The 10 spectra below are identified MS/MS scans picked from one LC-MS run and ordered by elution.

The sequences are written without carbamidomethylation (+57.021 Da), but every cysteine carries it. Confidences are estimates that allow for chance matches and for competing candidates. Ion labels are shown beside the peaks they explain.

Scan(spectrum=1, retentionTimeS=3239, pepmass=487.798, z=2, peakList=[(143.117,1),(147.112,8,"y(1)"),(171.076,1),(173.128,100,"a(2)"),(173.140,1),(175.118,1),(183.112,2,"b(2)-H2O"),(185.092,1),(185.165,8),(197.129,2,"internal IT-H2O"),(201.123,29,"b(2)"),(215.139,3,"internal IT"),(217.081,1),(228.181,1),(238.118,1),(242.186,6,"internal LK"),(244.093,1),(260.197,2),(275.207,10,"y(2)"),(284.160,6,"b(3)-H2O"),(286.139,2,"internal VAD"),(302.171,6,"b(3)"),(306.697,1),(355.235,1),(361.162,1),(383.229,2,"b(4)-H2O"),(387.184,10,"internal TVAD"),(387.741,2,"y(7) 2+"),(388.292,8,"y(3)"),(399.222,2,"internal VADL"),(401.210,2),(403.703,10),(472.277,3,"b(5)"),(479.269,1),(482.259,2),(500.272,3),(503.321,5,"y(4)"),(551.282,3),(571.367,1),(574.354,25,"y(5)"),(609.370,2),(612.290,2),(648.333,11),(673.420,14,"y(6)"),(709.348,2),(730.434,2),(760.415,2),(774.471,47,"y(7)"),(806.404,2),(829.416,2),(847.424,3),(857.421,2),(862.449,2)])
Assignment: SITVADLKK
Confidence in the match: 99%
Cleavages seen: 7 of 8 | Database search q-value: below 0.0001 | Protein match: Phosphate-binding protein (pstS, Q6MMH3) | Protein's organism: Bdellovibrio bacteriovorus

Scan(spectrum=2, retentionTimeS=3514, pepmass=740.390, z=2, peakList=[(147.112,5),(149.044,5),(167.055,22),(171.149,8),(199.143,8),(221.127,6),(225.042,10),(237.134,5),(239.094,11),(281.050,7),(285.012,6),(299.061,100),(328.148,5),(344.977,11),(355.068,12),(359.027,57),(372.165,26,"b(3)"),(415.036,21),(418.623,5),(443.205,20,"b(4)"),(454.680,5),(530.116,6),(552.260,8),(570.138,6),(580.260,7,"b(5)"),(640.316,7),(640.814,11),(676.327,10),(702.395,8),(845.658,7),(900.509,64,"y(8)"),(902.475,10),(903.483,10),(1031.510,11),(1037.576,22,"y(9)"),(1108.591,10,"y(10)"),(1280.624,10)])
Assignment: SFHAHPTLSEVVR
Confidence in the match: 90%
Cleavages seen: 3 of 12 | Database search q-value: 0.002 | Protein match: Dihydrolipoyl dehydrogenase (B9G79_05640, A0A1Z3N6K9) | Protein's organism: Bdellovibrio bacteriovorus

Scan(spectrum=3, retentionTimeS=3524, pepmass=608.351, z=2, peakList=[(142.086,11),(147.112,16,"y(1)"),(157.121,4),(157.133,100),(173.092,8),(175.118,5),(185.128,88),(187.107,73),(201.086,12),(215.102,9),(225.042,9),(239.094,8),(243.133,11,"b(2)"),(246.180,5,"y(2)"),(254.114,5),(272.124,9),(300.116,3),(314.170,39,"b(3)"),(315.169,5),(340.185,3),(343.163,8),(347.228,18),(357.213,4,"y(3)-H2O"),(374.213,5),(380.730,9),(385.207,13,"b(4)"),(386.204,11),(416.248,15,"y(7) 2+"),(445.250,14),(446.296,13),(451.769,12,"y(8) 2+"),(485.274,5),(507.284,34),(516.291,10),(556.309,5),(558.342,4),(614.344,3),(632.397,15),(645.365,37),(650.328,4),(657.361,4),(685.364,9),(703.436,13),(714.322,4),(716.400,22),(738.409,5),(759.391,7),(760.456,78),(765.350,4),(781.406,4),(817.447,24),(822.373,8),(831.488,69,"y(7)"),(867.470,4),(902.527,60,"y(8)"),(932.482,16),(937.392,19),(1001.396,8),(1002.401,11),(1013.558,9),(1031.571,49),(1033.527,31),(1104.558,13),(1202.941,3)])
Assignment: ELAAKKEAEVK
Confidence in the match: 85%
Lower-ranked matches: something else (prob. 15%)
Cleavages seen: 5 of 10 | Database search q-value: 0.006 | Protein match: Outer membrane protein beta-barrel domain-containing protein (B9G79_17755, A0A1Z3NCX3) | Protein's organism: Bdellovibrio bacteriovorus

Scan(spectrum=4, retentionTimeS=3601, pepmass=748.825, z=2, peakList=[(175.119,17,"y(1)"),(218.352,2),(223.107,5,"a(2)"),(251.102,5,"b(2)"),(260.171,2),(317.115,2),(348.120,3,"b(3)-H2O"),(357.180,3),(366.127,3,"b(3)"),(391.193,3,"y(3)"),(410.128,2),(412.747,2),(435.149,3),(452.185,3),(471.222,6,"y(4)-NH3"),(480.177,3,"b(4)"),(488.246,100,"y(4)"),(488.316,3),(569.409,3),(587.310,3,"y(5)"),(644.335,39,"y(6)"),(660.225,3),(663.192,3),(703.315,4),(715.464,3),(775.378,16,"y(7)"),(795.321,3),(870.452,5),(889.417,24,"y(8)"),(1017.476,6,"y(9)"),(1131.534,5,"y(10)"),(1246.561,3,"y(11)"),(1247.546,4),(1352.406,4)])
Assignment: YSDNQNMGVPTDR
Confidence in the match: 99%
Cleavages seen: 10 of 12 | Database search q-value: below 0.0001 | Protein match: Flagellar biosynthesis protein FlgH (B9G79_15705, A0A1Z3NBR5) | Protein's organism: Bdellovibrio bacteriovorus

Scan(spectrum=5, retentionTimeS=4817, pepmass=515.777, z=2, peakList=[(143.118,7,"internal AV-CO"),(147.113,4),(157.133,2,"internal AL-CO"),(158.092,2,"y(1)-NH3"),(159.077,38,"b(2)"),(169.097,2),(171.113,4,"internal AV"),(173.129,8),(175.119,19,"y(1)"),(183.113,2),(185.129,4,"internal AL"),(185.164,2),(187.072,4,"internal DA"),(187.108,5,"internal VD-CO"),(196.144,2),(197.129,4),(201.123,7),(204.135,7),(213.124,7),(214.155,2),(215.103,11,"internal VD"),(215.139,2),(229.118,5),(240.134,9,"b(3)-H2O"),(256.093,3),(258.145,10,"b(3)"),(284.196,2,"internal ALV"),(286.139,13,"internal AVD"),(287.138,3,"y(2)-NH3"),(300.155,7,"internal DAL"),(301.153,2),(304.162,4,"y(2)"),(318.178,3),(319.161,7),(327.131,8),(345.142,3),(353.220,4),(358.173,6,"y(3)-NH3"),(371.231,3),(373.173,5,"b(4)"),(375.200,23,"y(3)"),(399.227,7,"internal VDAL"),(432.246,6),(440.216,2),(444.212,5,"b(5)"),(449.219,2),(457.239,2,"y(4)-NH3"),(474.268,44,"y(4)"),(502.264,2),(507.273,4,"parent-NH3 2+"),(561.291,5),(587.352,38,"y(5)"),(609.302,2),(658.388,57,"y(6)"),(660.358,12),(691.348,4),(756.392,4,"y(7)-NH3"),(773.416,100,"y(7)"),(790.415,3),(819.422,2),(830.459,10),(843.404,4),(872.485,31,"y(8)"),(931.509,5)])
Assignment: SAVDALVAER
Confidence in the match: 90%
Cleavages seen: 8 of 9 | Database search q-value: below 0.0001 | Protein match: Cysteine--tRNA ligase (cysS, Q6MKR7) | Protein's organism: Bdellovibrio bacteriovorus

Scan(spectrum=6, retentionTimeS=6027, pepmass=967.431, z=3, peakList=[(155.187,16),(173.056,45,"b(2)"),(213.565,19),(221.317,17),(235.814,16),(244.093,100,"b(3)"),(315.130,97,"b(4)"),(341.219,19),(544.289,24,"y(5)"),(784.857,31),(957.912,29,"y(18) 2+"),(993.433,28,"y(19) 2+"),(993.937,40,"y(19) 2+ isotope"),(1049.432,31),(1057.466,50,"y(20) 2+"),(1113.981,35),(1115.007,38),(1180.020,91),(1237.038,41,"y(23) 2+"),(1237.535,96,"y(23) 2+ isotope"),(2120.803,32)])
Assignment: DGAALDMLQAMNTGHDGSMTTTHANSPR
Confidence in the match: 90%
Cleavages seen: 8 of 27 | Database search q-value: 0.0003

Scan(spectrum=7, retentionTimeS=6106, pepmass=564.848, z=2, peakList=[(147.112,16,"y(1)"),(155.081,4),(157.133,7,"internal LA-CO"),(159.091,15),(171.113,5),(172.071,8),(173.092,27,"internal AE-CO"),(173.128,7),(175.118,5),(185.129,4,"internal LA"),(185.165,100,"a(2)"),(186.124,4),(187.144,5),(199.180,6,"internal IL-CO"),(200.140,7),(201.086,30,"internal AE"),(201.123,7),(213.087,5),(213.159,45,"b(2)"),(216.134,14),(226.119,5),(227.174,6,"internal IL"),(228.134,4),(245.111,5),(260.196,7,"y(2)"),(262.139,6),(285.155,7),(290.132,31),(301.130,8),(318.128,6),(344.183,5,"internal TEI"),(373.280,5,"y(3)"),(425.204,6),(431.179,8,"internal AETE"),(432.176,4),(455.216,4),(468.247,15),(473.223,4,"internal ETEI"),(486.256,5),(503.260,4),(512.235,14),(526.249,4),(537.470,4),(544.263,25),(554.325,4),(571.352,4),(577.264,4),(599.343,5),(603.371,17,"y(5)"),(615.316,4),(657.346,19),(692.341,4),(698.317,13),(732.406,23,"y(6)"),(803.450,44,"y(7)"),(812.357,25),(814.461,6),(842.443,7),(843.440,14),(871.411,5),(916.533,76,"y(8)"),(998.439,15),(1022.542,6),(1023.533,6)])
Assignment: VILAETEILK
Confidence in the match: 99%
Cleavages seen: 7 of 9 | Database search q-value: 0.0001 | Protein match: Uncharacterized protein (Bd3345, Q6MI31) | Protein's organism: Bdellovibrio bacteriovorus

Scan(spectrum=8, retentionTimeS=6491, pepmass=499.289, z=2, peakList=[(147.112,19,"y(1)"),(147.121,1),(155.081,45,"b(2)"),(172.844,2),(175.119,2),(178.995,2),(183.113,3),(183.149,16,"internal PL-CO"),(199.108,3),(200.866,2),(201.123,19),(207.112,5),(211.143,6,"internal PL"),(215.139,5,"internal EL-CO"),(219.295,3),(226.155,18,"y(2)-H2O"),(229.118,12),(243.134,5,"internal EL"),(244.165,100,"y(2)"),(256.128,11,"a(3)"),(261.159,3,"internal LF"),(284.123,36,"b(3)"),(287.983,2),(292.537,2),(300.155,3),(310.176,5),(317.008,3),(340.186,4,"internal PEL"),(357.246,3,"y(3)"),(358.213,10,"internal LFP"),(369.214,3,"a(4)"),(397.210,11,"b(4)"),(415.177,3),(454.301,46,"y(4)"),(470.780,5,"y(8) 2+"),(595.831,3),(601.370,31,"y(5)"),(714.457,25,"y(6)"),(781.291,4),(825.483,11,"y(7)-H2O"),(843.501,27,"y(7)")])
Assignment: GPELFPLPK
Confidence in the match: 99%
Cleavages seen: 8 of 8 | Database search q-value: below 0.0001 | Protein match: Pentapeptide repeat-containing protein (Bd2873, Q6MJA8) | Protein's organism: Bdellovibrio bacteriovorus

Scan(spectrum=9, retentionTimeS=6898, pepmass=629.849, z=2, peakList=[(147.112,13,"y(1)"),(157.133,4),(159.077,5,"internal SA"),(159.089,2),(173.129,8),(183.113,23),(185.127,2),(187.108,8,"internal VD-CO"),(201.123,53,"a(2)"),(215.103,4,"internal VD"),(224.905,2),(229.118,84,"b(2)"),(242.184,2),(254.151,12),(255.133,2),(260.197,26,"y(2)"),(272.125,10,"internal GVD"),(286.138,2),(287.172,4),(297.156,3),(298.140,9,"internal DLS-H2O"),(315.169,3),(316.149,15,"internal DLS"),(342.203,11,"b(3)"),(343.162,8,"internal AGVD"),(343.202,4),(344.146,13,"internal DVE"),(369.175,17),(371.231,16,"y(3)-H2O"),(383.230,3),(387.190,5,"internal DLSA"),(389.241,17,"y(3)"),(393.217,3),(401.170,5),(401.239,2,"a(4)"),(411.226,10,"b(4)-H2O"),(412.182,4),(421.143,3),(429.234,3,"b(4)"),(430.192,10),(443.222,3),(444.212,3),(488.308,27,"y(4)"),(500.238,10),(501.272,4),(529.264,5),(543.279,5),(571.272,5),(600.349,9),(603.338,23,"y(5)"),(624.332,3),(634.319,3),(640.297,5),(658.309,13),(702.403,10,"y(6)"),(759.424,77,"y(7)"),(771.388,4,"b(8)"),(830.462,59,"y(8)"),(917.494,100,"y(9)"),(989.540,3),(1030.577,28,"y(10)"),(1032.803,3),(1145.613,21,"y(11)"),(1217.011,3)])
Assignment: LDLSAGVDVEIK
Confidence in the match: 99%
Cleavages seen: 11 of 11 | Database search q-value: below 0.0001 | Protein match: Small ribosomal subunit protein uS10 (rpsJ, Q6MJ14) | Protein's organism: Bdellovibrio bacteriovorus

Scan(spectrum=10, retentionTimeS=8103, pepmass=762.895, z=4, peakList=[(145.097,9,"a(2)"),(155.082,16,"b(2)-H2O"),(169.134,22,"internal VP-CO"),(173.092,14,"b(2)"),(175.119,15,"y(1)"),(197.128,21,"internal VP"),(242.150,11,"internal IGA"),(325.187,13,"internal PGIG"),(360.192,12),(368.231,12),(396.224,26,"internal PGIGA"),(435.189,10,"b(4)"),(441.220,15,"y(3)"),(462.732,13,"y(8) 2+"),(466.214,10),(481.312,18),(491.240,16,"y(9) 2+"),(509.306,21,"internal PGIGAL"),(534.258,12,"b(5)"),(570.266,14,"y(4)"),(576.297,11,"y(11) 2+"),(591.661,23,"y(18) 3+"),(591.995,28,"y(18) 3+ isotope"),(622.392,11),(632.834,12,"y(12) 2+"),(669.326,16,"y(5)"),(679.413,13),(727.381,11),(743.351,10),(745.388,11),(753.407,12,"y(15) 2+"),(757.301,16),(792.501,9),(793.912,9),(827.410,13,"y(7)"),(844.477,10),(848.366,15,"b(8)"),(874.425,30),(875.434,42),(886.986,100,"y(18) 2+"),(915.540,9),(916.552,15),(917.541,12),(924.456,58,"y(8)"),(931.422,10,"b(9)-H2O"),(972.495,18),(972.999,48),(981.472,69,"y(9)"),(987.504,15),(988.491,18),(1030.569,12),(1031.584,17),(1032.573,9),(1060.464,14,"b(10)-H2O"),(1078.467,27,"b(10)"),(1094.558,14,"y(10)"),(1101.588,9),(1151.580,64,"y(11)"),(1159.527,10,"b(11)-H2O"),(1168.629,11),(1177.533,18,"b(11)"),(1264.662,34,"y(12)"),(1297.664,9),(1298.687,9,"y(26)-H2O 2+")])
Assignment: TAFDVGQETEVVPGIGALLGLGPSAVEHER
Confidence in the match: 99%
Cleavages seen: 18 of 29 | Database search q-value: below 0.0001 | Protein match: Transporter (B9G79_17010, A0A1Z3NCI3) | Protein's organism: Bdellovibrio bacteriovorus

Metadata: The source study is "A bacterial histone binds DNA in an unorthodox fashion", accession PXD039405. The study tests whether the histone-fold protein Bd0055 is an abundant chromatin component in the predatory bacterium Bdellovibrio bacteriovorus. Label-free proteomics was done on whole cell extracts of attack-phase cells and on sucrose-gradient fractions (soluble top fraction versus nucleoid fraction) to measure protein abundance and nucleoid enrichment. This deposit holds whole cell extract runs and top-fraction runs, each in duplicate. Experimental condition: organism: Bdellovibrio bacteriovorus; material: cells; extract: whole cell extract; method: Q Exactive, HCD, 120 min gradient. Digestion of the proteins employed trypsin. The experiment used HCD for fragmentation.